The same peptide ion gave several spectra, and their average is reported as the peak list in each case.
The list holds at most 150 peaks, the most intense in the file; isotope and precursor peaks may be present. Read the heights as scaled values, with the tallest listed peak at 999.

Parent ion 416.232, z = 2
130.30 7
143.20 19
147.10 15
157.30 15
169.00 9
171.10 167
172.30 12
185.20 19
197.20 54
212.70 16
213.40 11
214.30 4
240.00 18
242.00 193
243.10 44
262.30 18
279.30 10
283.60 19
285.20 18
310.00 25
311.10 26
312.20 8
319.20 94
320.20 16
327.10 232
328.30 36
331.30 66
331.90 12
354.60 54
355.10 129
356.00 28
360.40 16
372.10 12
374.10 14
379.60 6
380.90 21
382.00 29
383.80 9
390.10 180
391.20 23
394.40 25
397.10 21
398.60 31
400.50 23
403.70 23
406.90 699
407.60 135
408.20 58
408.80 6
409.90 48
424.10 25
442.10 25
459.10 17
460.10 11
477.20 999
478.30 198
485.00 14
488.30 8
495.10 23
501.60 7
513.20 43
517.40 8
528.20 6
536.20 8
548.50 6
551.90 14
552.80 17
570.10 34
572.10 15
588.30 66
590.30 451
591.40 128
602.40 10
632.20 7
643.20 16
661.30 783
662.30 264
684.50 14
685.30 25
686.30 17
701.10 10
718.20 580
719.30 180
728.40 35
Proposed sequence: LGALSAGDK 99%
Modifications: none
Molecular formula: C35H62N10O13
Matched intensity: 81%
Protein: Farnesyl diphosphate synthase (ispA, P22939)
Organism: Escherichia coli
Residues the ladder does not order: none
Annotation:
171.10  b(2)
242.00  b(3)
319.20  y(3)
327.10  a(4)
331.30  y(7) 2+
355.10  b(4)
356.00  b(4) M+1
390.10  y(4)
391.20  y(4) M+1
406.90  precursor-H2O 2+
424.10  b(5)-H2O
442.10  b(5)
477.20  y(5)
478.30  y(5) M+1
495.10  b(6)-H2O
513.20  b(6)
570.10  b(7)
590.30  y(6)
591.40  y(6) M+1
661.30  y(7)
662.30  y(7) M+1
685.30  b(8)
718.20  y(8)
719.30  y(8) M+1

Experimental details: The sample comes from Escherichia coli. Fragmented using CID. The fragment scans are low resolution (about ±0.5 m/z).